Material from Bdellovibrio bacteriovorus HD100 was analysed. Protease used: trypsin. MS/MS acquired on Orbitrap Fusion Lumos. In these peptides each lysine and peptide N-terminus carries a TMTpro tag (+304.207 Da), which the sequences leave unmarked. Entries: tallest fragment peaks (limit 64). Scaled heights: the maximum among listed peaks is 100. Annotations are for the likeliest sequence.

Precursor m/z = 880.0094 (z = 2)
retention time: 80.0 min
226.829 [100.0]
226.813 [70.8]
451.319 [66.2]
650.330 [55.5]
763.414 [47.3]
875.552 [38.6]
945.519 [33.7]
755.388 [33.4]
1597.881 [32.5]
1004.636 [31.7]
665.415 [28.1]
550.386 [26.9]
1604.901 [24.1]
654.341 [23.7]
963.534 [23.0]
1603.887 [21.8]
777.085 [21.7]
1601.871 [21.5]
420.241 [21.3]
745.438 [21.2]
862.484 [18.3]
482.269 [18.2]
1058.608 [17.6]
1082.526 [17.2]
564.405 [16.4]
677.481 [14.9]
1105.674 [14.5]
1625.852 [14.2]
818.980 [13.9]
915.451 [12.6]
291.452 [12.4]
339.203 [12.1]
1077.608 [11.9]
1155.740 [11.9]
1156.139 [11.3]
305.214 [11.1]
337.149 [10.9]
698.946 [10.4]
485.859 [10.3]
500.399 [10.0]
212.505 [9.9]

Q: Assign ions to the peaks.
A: 451.319 -> y(1) +K, 564.405 -> y(2) +L, 677.481 -> y(3) +L, 1004.636 -> y(6) +PTE, 1105.674 -> y(7) +T, 420.241 -> b(1) +D, 654.341 -> b(3) +SF, 755.388 -> b(4) +T, 1082.526 -> b(7) +PTE, 305.214 -> tag ion

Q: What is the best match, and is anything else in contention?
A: DSFTPTELLK, very high, 99%